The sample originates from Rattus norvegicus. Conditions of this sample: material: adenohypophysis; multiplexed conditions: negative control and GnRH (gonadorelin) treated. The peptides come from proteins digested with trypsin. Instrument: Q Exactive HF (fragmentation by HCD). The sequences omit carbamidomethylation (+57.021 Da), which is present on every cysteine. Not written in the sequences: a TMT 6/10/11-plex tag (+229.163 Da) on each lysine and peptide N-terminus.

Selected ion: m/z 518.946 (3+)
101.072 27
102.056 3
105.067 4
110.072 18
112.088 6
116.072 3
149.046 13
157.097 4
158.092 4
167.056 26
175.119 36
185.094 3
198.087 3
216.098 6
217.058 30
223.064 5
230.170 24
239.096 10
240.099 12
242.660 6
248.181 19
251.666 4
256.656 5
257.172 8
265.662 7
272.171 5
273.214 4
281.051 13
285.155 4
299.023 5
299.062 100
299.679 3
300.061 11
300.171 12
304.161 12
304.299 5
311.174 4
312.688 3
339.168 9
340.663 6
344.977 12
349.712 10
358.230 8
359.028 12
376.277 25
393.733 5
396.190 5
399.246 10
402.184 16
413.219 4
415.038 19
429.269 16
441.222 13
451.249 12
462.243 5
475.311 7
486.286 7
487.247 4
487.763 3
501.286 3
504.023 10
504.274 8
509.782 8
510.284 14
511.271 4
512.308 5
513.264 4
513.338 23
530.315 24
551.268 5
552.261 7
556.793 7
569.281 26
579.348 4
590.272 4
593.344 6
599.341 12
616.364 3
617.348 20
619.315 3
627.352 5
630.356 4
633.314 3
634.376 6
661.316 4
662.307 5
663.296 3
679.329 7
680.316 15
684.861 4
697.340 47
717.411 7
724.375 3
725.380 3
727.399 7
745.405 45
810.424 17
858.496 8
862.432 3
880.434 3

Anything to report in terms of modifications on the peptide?
No, nothing to report.

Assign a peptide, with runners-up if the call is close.
QATSQIQQHER
Match probability: 99%
Competing matches: none

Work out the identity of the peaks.
| m/z | ion |
|---|---|
| 697.340 | y5 |
| 745.405 | b5 |
| 175.119 | y1 |
| 101.072 | imm. Q |
| 569.281 | y4 |
| 530.315 | b3 |
| 230.170 | tag ion |
| 617.348 | b4 |
| 110.072 | imm. H |
| 810.424 | y6 |
| 429.269 | b2 |
| 680.316 | y5-NH3 |
| 441.222 | y3 |
| 599.341 | b4-H2O |
| 304.161 | y2 |
| 358.230 | b1 |
| 858.496 | b6 |
| 727.399 | b5-H2O |
| 679.329 | y5-H2O |
| 717.411 | a5 |
| 112.088 | imm. R-NH3 |
| 340.663 | y5-NH3++ |
| 551.268 | y4-H2O |
| 512.308 | b3-H2O |
| 513.264 | y8++ |
| 158.092 | y1-NH3 |
| 102.056 | imm. E |

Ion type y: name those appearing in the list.
y1, y2, y3, y4, y5, y6 and y8.

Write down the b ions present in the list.
b1, b2, b3, b4, b5 and b6.

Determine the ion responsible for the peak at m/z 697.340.
Peak at m/z 697.340, assigned y5: the last 5 residues (QQHER), charge 1+.

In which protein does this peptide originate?
Spectrin repeat containing nuclear envelope protein 1 (Syne1, A0ABK0LEP2), residues 4452 to 4462; it is shared, with other genes numbering 1.